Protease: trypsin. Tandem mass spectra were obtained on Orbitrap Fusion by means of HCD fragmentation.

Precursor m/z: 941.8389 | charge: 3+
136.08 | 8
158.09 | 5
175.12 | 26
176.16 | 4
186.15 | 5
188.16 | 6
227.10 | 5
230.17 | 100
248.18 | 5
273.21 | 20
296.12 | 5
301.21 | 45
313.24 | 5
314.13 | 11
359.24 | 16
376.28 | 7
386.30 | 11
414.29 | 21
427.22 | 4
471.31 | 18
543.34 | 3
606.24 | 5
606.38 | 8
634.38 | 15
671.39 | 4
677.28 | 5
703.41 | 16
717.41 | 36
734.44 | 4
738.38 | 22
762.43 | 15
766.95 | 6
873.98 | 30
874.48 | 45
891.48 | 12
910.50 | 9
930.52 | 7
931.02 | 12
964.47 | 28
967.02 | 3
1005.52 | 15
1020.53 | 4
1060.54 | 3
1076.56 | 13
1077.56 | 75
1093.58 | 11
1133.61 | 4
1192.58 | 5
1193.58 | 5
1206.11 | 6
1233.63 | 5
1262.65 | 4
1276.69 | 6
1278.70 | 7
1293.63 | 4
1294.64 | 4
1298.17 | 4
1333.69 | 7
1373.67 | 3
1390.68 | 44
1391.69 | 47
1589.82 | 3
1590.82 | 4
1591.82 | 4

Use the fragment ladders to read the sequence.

Precursor at m/z 941.8389 and 3+, hence neutral mass 2822.495 Da.

Take water plus a proton (19.018) as the start and read the y series from the C-terminus:
y1 175.12: +156.10 = R
y3 359.24: +184.12 = a mass that would fit A + L/I
y(n) 738.38: +379.14 = a gap, left open
y(n) 964.47: +226.09 = a mass that would fit E + P
y(n) 1077.56: +113.09 = L/I
y(n) 1192.58: +115.02 = D
y(n) 1293.63: +101.05 = T
y(n) 1390.68: +97.05 = P
Last y -> MH+ (whole peptide): 1432.82 = a gap, left open

b ions in order from the N-terminus, measured from a proton (1.007):
b1 301.21: +300.20 = A with the terminal +229.16
b2 414.29: +113.08 = L/I
b3 471.31: +57.02 = G
b4 634.38: +163.07 = Y
b5 762.43: +128.05 = Q
b6 891.48: +129.05 = E
b7 1005.52: +114.04 = N
b8 1076.56: +71.04 = A

Between the cleavages of b 1076.56 and y 1390.68, by the precursor mass: 357.27 = K(+229.16)

Putting the steps together: [TMT6plex]-ALGYQENAK[TMT6plex]PTDL<226.09><379.14><184.12>R. This is not a full sequence. I and L are not distinguished.

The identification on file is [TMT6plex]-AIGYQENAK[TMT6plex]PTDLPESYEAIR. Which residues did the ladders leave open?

226.09 = PE (calculated 226.095)
379.14 = SYE (calculated 379.138)
184.12 = AI (calculated 184.121)
The whole peptide comes to 2822.486 Da, against 2822.495 measured.

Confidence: near certain
Peak assignments: 175.12 y1 +R; 359.24 y3 +AI; 738.38 y6 +SYE; 964.47 y8 +PE; 1077.56 y9 +L; 1192.58 y10 +D; 1293.63 y11 +T; 1390.68 y12 +P; 874.48 y13^2+ +K[TMT6plex]; 967.02 y15^2+ +NA; 301.21 b1 +[TMT6plex]-A; 414.29 b2 +I; 471.31 b3 +G; 634.38 b4 +Y; 762.43 b5 +Q; 891.48 b6 +E; 1005.52 b7 +N; 1076.56 b8 +A; 717.41 b9^2+ +K[TMT6plex]; 873.98 b12^2+ +PTD; 930.52 b13^2+ +L; 158.09 y1-NH3; 273.21 a1; 386.30 a2; 606.38 a4; 734.44 a5; 227.10 internal PE; 296.12 internal PTD-H2O; 314.13 internal PTD; 427.22 internal PTDL; 543.34 internal NAK[TMT6plex]; 606.24 internal PESYE; 671.39 internal K[TMT6plex]PTD; 677.28 internal PESYEA; 136.08 Y immonium; 230.17 intact tag; 931.02 b13^2+ M+1; 1193.58 y10 M+1; 1294.64 y11 M+1; 1391.69 y12 M+1